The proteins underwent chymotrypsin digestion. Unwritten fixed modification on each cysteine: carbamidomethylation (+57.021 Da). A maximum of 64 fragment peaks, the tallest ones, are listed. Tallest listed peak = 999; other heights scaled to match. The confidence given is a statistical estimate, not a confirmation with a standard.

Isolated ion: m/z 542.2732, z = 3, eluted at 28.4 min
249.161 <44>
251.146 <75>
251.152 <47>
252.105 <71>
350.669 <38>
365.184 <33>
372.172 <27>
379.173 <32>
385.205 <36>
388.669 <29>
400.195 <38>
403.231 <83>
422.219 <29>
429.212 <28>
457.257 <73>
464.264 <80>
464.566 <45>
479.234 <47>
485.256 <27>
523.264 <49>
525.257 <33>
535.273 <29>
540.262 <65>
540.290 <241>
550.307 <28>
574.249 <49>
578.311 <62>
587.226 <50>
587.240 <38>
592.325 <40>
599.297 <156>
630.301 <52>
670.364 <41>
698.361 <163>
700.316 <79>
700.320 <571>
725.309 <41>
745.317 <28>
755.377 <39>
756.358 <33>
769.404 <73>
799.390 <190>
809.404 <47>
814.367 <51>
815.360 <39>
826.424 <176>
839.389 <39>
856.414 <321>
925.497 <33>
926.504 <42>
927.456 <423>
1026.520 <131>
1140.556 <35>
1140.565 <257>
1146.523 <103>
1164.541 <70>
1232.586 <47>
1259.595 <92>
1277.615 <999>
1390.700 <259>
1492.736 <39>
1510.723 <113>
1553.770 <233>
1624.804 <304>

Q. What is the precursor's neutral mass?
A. Take the m/z, subtract 1.00728, multiply what remains by 3, and you get 1623.798 Da.

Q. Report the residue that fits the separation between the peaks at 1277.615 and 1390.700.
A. The separation is 113.085, consistent with leucine or isoleucine (L/I) at residue mass 113.084.

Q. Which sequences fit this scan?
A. AYIHNVAGVCHRDL
Match probability: 0.99
Close rivals: nothing close

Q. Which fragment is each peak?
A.
  403.23 y3
  540.29 y4
  700.32 y5
  350.67 y5^2+
  799.39 y6
  400.20 y6^2+
  856.41 y7
  927.46 y8
  1026.52 y9
  1140.56 y10
  1277.62 y11
  1390.70 y12
  1553.77 y13
  485.26 b4
  599.30 b5
  698.36 b6
  769.40 b7
  385.21 b7^2+
  826.42 b8
  925.50 b9
  523.26 y4-NH3
  839.39 y7-NH3
  1259.60 y11-H2O
  630.30 y11-H2O^2+
  809.40 b8-NH3
  457.26 a4
  1624.80 p
  251.15 int. IH
  422.22 int. HNVA
  464.26 int. IHNV

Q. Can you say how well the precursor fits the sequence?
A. Calculated m/z 542.2719 implies an error of +2.3 ppm.

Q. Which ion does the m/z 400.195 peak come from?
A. m/z 400.195 is due to y6^2+, that is, the last 6 residues (VCHRDL), charge 2+.